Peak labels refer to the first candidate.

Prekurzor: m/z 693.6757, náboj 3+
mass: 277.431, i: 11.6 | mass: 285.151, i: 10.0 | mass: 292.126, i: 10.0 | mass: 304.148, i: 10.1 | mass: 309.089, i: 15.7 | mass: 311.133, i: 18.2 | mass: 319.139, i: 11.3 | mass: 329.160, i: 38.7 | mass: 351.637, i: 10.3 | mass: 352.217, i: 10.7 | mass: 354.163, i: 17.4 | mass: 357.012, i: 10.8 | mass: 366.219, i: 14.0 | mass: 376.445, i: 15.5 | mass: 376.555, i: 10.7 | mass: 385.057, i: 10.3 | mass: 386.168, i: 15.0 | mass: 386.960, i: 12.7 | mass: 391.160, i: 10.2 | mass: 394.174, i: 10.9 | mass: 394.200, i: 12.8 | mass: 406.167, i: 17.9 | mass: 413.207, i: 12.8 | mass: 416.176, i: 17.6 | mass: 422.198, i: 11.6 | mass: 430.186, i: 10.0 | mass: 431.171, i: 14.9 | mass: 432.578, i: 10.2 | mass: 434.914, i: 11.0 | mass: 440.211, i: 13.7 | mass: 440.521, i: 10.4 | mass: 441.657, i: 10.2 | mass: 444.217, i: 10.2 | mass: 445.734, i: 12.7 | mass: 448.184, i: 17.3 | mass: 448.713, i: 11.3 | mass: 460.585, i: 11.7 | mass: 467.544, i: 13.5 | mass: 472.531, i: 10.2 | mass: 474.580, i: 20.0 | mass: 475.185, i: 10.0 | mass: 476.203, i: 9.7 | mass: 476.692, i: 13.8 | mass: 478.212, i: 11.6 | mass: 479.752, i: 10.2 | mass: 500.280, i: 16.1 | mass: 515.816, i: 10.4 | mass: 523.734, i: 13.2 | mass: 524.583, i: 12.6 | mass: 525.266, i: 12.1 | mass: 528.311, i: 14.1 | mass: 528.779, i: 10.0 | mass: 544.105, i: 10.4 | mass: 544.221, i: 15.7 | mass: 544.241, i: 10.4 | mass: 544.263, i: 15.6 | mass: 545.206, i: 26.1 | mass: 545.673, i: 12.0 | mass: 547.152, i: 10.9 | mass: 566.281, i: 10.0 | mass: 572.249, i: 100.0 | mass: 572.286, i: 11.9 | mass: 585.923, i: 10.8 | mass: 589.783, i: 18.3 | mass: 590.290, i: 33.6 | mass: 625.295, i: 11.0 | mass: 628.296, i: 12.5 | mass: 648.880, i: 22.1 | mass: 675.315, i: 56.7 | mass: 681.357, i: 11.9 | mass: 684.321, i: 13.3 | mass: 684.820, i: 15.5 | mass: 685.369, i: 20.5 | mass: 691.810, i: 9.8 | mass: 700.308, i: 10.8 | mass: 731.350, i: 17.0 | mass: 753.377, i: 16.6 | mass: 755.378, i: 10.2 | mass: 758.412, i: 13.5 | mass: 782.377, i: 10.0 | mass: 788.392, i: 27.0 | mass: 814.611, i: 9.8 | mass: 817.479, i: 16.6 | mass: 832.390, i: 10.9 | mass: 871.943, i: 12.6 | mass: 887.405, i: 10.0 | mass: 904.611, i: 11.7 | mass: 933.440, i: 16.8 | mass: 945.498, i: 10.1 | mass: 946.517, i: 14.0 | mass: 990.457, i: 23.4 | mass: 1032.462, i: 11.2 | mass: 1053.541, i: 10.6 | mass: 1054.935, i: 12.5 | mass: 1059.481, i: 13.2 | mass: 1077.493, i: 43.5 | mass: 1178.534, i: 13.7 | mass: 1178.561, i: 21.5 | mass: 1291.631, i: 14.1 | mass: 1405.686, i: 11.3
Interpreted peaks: y9++ at 525.266, y11 at 1291.631, y15++ at 832.390, y17++ at 933.440, b7 at 675.315, b8 at 788.392, b11++ at 566.281, b17-H2O++ at 887.405
ID: GRTTDGSLQNTSSE(+57.02)GSRLR
P(correct): 35%
Runners-up: something else - 65%

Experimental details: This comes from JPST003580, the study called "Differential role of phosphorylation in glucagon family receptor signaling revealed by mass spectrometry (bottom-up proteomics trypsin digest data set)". Sample organism: Homo sapiens. Experimental condition: strain: FreeStyle 293-F; material: cells; treatment: vehicle (DMSO); time: 10 min. Cleaved with trypsin.